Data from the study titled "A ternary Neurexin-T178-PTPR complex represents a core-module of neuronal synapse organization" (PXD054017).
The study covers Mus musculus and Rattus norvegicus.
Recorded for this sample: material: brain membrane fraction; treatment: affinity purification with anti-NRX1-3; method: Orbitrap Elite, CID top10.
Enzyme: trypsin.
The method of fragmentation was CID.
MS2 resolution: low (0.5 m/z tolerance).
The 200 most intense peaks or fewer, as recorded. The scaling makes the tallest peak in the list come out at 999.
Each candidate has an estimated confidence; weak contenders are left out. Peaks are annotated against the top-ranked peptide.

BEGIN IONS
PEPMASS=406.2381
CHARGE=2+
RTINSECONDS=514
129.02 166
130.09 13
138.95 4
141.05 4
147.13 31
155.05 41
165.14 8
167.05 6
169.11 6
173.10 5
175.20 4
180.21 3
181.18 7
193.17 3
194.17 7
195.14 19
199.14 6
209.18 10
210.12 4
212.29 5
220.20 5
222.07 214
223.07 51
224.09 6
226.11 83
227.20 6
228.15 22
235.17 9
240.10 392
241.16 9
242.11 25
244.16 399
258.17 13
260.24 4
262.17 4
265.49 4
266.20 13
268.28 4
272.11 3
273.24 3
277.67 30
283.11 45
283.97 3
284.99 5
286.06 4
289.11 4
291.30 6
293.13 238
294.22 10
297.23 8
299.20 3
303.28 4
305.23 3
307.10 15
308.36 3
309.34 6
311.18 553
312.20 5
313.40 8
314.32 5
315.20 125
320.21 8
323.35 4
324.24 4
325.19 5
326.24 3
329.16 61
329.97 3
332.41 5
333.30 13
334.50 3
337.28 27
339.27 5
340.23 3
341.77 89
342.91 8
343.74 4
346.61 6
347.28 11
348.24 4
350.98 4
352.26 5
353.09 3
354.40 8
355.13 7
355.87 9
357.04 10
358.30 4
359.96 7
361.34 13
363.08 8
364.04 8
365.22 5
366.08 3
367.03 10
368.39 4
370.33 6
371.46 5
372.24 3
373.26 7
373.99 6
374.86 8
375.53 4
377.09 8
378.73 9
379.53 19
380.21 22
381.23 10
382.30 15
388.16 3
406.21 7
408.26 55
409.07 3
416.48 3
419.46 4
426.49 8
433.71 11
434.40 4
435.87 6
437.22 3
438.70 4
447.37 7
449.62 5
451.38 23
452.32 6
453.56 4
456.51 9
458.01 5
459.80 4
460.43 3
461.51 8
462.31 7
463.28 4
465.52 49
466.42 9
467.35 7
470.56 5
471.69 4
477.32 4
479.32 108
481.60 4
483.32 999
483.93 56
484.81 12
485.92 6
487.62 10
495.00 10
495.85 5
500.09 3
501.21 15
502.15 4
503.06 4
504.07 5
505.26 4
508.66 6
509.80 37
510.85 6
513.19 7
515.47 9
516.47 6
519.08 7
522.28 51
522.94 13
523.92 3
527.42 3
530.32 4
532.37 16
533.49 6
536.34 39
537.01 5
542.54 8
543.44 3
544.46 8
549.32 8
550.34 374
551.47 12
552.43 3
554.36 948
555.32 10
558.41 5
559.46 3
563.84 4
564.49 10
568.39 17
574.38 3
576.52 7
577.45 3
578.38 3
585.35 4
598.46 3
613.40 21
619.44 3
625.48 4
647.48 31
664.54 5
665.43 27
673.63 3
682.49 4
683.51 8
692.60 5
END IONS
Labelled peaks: 147.13 (y1 +K), 244.16 (y2 +P), 315.20 (y3 +A), 483.32 (y5 +PA), 242.11 (y5^2+), 554.36 (y6 +A), 277.67 (y6^2+), 341.77 (y7^2+ +K), 329.16 (b3 +EKA), 129.02 (y1-18), 226.11 (y2-18), 536.34 (y6-18), 240.10 (b2-18), 311.18 (b3-18), 408.26 (b4-18), 479.32 (b5-18), 550.34 (b6-18), 647.48 (b7-18), 409.07 (b4-18 M+1), 551.47 (b6-18 M+1), 555.32 (y6 M+1)
Putative IDs:
- EKAPAAPK (near certain)
PTMs: none; Mass error: +2.1 ppm; Explained intensity: 70%; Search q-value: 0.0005; Observed mass: 810.462 Da; Order not fixed by the main ion series: P4-A5